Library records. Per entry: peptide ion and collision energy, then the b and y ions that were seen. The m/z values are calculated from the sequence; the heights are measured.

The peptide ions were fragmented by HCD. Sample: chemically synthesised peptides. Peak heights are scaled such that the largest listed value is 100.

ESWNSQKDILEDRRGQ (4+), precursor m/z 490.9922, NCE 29
147.076 2 y1
217.082 4 b2
258.654 21 y4^2+
316.167 20 y5^2+
380.688 5 y6^2+
410.558 8 y10^3+
437.230 29 y7^2+
453.244 2 y11^3+
482.255 63 y12^3+
493.773 33 y8^2+
516.300 3 y4
520.269 100 y13^3+
551.286 52 y9^2+
582.296 40 y14^3+
605.631 7 b15^3+
611.306 21 y15^3+
615.333 30 y10^2+
679.363 8 y11^2+
722.879 13 y12^2+
779.900 13 y13^2+

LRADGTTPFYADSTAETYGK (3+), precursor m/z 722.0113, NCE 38
147.113 16 y1
204.134 47 y2
270.192 7 b2
341.230 2 b3
367.198 49 y3
406.717 2 b8^2+
456.257 49 b4
468.245 51 y4
513.278 9 b5
597.288 24 y5
597.301 24 b11^2+
614.326 15 b6
668.325 30 y6
715.373 100 b7
769.373 18 y7
856.405 29 y8
959.495 98 b9
971.432 35 y9
1042.469 25 y10
1122.558 6 b10
1193.595 2 b11
1205.532 12 y11
1308.622 6 b12

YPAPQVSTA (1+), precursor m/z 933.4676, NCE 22
261.123 4 b2
332.160 2 b3
429.213 1 b4
557.272 18 b5
602.314 100 y6
656.340 58 b6
673.352 23 y7
743.372 20 b7
770.404 11 y8
844.420 20 b8

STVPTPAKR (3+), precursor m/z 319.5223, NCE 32
175.119 36 y1
189.087 10 b2
236.156 22 y4^2+
286.679 2 y5^2+
303.214 6 y2
335.206 7 y6^2+
374.251 14 y3
471.304 100 y4
572.352 21 y5
669.404 21 y6

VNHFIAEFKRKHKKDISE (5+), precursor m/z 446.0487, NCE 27
148.060 100 y1
176.092 2 b3^2+
214.119 5 b2
235.092 28 y2
249.627 1 b4^2+
306.169 1 b5^2+
348.177 1 y3
351.178 22 b3
360.200 3 y6^2+
423.586 13 y10^3+
428.730 6 y7^2+
457.595 2 b11^3+
472.609 30 y11^3+
492.777 3 y8^2+
498.246 12 b4
503.281 3 b12^3+
515.623 7 y12^3+
539.302 85 y13^3+
545.979 3 b13^3+
576.997 25 y14^3+
591.298 2 y5
611.330 5 b5
626.019 30 y15^3+
627.020 8 b15^3+
634.875 11 y10^2+
664.715 2 b16^3+
682.367 3 b6
708.410 8 y11^2+
772.931 4 y12^2+
808.449 5 y13^2+
864.991 5 y14^2+

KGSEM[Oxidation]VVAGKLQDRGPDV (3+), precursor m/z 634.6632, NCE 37
118.086 6 y1
186.124 88 b2
233.113 2 y2
273.156 4 b3
275.121 19 b5^2+
324.655 3 b6^2+
330.166 9 y3
387.187 8 y4
393.691 1 y7^2+
402.198 15 b4
450.233 4 y8^2+
514.280 17 y9^2+
542.791 14 y10^2+
543.289 53 y5
549.234 33 b5
558.808 8 b11^2+
578.309 20 y11^2+
627.844 14 y12^2+
648.302 55 b6
658.315 46 y6
677.378 7 y13^2+
680.350 2 b13^2+
747.371 25 b7
750.896 2 y14^2+
786.374 98 y7
818.408 16 b8
875.429 14 b9
887.444 6 y17^2+
892.952 2 b17^2+
899.458 100 y8
1003.524 4 b10
1027.553 10 y9
1084.575 42 y10
1155.612 49 y11
1254.680 18 y12
1353.749 3 y13

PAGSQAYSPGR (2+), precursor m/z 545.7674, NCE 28
169.097 60 b2
226.119 24 b3
313.151 18 b4
329.193 20 y3
416.225 53 y4
441.209 27 b5
512.246 22 b6
579.289 34 y5
650.326 68 y6
778.384 38 y7
922.438 100 y9
993.475 37 y10

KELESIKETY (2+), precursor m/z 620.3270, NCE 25
182.081 30 y1
258.145 14 b2
283.129 63 y2
371.229 18 b3
412.171 8 y3
414.745 1 b7^2+
479.266 21 b8^2+
500.271 18 b4
529.790 100 b9^2+
540.266 31 y4
587.304 8 b5
653.350 8 y5
700.388 38 b6
740.383 21 y6
828.483 20 b7
869.425 14 y7
957.525 23 b8
982.509 31 y8
1058.573 5 b9
1111.552 26 y9

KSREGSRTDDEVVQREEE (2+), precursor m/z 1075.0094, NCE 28
372.235 3 b3
501.278 8 b4
789.374 2 y6
801.433 2 b7
872.440 9 b15^2+
888.442 6 y7
936.962 14 b16^2+
967.446 5 y16^2+
1001.483 80 b17^2+
1017.485 100 y8
1017.507 100 b9
1132.512 91 y9
1132.534 91 b10
1247.539 3 y10

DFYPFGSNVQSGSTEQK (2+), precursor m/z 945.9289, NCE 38
147.113 28 y1
263.103 100 b2
275.171 47 y2
404.214 15 y3
426.166 27 b3
505.262 34 y4
592.294 18 y5
649.315 67 y6
733.350 6 y14^2+
736.347 92 y7
864.406 36 y8
963.474 29 y9
1077.517 19 y10
1164.549 13 y11
1221.571 45 y12
1368.639 15 y13
1465.692 23 y14